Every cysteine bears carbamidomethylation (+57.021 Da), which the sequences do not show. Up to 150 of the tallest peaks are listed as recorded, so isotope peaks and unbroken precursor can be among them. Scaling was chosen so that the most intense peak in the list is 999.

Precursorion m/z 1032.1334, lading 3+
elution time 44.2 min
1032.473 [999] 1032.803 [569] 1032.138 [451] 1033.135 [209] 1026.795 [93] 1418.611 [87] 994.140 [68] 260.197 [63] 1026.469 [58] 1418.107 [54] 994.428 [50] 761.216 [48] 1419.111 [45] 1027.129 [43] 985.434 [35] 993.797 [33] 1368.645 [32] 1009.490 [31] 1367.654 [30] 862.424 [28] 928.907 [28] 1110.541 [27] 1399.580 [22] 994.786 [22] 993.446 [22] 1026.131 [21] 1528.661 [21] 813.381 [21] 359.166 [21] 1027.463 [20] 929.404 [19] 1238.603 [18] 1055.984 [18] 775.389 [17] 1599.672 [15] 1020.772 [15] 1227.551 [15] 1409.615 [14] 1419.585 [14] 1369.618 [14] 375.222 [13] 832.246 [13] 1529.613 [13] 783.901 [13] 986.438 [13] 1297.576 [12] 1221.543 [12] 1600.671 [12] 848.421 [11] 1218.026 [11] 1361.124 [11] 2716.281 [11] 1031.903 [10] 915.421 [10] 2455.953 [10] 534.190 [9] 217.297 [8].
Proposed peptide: DSRPSQAAGDNQGDEAKEQTFSGGASQDIK
Confidence: firm, 99%
Chemical formula: C124H196N40O53; Calculated mass: 3093.3871 Da; Protein match: Thyroid hormone receptor-associated protein 3 (Thrap3, A0A8C2LF43); Residues: 186-215; Neutral mass: 3093.378 Da; Order not shown by the fragments: S2-R3, P4-A8, G9-D10, N11-Q12, G13-D14, G23-Q27, I29-K30
What each peak is: 1032.47 precursor+++ 13C, 1032.80 precursor+++ 13C2, 1032.14 precursor+++, 1033.14 precursor+++ 13C3, 1026.80 precursor-NH3+++ 13C, 1418.61 b28++ 13C, 994.14 y29+++ 13C, 260.20 y2, 1026.47 precursor-NH3+++, 1418.11 b28++, 1419.11 b28++ 13C2, 1027.13 precursor-NH3+++ 13C2, 985.43 b10, 993.80 y29+++, 1368.65 y27++, 1009.49 y10, 1367.65 y13, 862.42 y9, 928.91 b18++, 1110.54 y11, 1399.58 b14, 1026.13 precursor-H2O+++, 813.38 b8, 359.17 b3, 1027.46 precursor-NH3+++ 13C3, 929.40 b18++ 13C, 1238.60 y12, 775.39 y8, 1599.67 b16, 1227.55 b12, 1409.62 b28-NH3++, 375.22 y3, 783.90 y15++, 986.44 b10 13C, 1600.67 b16 13C, 848.42 y16++

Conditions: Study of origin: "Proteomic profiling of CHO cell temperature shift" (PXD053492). Origin (species): Cricetulus griseus. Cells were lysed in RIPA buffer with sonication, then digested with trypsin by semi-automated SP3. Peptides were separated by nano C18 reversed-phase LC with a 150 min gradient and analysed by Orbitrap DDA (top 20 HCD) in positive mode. Experimental condition: strain: CHO-K1 (monoclonal antibody producing); material: cells; medium: SFM-II; treatment: temperature shift to 31 °C. The sample was digested using trypsin. Run on Orbitrap Eclipse, fragmented with HCD.